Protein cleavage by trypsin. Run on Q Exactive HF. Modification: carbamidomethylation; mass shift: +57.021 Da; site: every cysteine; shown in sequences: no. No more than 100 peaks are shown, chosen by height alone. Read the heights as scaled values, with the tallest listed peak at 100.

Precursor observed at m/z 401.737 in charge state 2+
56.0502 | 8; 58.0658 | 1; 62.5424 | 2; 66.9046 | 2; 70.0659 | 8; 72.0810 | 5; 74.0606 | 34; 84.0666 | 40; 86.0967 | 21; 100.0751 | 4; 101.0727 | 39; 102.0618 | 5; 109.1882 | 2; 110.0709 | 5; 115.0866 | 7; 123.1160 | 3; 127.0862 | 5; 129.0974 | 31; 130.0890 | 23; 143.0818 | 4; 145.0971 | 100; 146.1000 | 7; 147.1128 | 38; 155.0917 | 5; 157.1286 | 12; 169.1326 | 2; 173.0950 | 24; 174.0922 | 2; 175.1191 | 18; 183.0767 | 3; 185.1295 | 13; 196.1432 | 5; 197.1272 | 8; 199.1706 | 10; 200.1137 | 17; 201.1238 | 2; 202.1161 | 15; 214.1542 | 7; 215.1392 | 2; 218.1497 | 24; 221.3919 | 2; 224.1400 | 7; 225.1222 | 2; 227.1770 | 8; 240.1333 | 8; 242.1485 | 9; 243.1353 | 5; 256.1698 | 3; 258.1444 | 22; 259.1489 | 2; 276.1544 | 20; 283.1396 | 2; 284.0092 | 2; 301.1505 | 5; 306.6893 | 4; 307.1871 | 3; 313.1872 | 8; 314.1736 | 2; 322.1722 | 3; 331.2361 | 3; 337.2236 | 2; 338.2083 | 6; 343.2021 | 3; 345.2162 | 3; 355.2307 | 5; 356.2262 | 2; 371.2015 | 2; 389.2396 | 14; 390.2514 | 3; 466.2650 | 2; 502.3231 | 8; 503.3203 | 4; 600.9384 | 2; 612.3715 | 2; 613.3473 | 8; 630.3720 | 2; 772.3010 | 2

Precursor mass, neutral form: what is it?
801.459 Da; that is (m/z − 1.00728) times 2.

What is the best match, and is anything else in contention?
TAQLLEK
Confidence in the match: very strong, 99%
Close rivals: nothing close

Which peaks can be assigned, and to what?
74.0606 is a1+, 86.0967 is immonium L/I, 145.0971 is a2+, 146.1000 is a2+ isotope, 147.1128 is y1+, 214.1542 is internal-QL-CO, 215.1392 is internal-LE-CO, 225.1222 is internal-LE-H2O, 227.1770 is internal-LL, 242.1485 is internal-QL, 243.1353 is internal-LE, 258.1444 is y2-H2O+, 259.1489 is y2-H2O+ isotope, 276.1544 is y2+, 283.1396 is b3-H2O+, 301.1505 is b3+, 306.6893 is y5-H2O++, 313.1872 is internal-AQL, 355.2307 is internal-QLL, 389.2396 is y3+, 502.3231 is y4+, 612.3715 is y5-H2O+